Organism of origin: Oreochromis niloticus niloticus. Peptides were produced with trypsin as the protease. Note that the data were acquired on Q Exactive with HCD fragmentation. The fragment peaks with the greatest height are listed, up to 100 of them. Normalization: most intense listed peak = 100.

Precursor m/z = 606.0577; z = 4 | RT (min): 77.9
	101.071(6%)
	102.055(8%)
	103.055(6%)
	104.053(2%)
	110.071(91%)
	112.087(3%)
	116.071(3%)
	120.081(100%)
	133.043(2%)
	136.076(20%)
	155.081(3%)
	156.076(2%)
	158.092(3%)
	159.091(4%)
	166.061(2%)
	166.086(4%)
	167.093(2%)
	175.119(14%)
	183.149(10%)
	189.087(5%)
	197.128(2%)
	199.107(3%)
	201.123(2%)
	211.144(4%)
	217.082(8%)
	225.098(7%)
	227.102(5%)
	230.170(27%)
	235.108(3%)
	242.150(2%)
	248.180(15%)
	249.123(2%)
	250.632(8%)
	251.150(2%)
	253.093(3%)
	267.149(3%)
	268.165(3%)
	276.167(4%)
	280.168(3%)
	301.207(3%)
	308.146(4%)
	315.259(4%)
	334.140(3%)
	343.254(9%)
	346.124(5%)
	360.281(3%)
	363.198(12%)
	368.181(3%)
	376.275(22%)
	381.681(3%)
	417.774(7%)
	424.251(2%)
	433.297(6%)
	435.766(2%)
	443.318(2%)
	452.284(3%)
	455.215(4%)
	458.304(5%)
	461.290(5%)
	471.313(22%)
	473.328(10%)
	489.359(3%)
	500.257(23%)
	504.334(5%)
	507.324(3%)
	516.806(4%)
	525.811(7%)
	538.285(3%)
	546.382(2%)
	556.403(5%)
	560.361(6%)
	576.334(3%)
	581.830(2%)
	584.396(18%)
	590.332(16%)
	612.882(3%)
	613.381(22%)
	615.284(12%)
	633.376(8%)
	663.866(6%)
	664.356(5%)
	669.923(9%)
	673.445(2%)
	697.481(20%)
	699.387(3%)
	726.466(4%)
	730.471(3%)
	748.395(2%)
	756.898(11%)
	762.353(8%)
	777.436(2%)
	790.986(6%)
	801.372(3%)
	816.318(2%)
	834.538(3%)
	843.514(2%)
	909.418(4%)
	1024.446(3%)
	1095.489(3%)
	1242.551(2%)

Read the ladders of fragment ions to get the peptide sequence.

The precursor's neutral mass is 2420.202 Da, given m/z 606.0577 and charge 4+.

y-ion series, C-terminus onward, starting at 19.018 (water plus a proton):
y1 175.119: +156.101 = R
y2 276.167: +101.048 = T
y3 363.198: +87.031 = S
y4 500.257: +137.059 = H
y5 615.284: +115.027 = D
y6 762.353: +147.069 = F
y7 909.418: +147.065 = F
y8 1024.446: +115.028 = D
y9 1095.489: +71.043 = A
y10 1242.551: +147.062 = F
End of the y ladder to MH+: 1178.66 = a gap, left open

The b ladder begins at 1.007 (a proton) and is read from the N-terminus:
b1 343.254: +342.247 = L/I with the terminal +229.16
b2 471.313: +128.059 = Q
b3 584.396: +113.083 = L/I
b4 697.481: +113.085 = L/I
b5 834.538: +137.057 = H

b 834.538 plus y 1242.551 differs from the neutral mass plus two protons by 345.13 = a gap, left open

Partial sequence: [+229.1629]-LQLLH(345.13 Da)FADFFDHSTR. I and L are not distinguished.

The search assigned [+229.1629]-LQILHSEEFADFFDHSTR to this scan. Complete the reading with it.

The gap of 345.13 is SEE, calculated 345.117.
Total: 2420.196 Da calculated, 2420.202 Da from the precursor.

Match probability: 99%
Interpreted peaks:
101.071,immonium Q
102.055,immonium E
110.071,immonium H
112.087,immonium R-NH3
120.081,immonium F
158.092,y1-NH3+
175.119,y1+
189.087,int ST
217.082,int SE
225.098,int HS
230.170,intact tag
242.150,int QI
250.632,y4++
251.150,int LH
253.093,int DH
276.167,y2+
308.146,y5++
315.259,a1+
334.140,int FAD
343.254,b1+
346.124,int SEE
363.198,y3+
381.681,y6++
417.774,b5++
443.318,a2+
452.284,b6-H2O++
455.215,y7++
461.290,b6++
471.313,b2+
500.257,y4+
516.806,b7-H2O++
525.811,b7++
556.403,a3+
584.396,b3+
590.332,b8++
615.284,y5+
663.866,b9++
697.481,b4+
699.387,b10++
756.898,b11++
762.353,y6+
834.538,b5+
909.418,y7+
1024.446,y8+
1095.489,y9+
1242.551,y10+